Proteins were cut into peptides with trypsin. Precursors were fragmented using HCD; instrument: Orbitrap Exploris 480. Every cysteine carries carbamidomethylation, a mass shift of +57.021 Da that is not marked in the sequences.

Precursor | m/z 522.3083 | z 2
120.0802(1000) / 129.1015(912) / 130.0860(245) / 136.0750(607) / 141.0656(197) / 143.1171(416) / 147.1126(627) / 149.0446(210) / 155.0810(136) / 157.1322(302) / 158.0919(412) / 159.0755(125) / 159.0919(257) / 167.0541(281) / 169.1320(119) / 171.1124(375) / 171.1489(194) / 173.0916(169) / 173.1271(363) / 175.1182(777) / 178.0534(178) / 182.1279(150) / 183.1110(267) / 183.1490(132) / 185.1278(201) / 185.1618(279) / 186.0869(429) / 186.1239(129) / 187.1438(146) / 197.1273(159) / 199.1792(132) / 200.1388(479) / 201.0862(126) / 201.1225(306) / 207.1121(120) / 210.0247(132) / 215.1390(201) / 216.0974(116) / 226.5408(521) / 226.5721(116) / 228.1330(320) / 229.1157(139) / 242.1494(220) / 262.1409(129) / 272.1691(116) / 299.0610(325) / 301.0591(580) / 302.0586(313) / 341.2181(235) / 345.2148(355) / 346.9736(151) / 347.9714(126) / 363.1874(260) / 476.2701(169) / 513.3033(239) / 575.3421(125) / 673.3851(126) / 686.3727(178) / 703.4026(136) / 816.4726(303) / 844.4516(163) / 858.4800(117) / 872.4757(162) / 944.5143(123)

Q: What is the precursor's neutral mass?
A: Mass (neutral) 1042.602 Da, computed as (m/z − 1.00728) × 2.

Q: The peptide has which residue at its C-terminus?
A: K = lysine.

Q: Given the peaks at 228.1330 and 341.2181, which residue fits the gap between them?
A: The spacing of 113.0851 matches leucine or isoleucine (L/I), whose residue mass is 113.0841.

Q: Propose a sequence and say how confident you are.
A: QVLQVITDK
P(correct): 95%

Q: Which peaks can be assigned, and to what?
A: y(1)-H2O at 129.1015, y(1)-NH3 at 130.0860, y(1) at 147.1126, a(2) at 200.1388, b(2) at 228.1330, y(2) at 262.1409, b(3) at 341.2181, y(3) at 363.1874, y(4) at 476.2701, prec-H2O(2+) at 513.3033, y(5) at 575.3421, y(6)-NH3 at 686.3727, y(6) at 703.4026, y(7) at 816.4726

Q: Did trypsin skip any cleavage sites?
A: No.

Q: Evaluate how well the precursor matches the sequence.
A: Referenced to the computed m/z of 522.3084, the error is -0.2 ppm.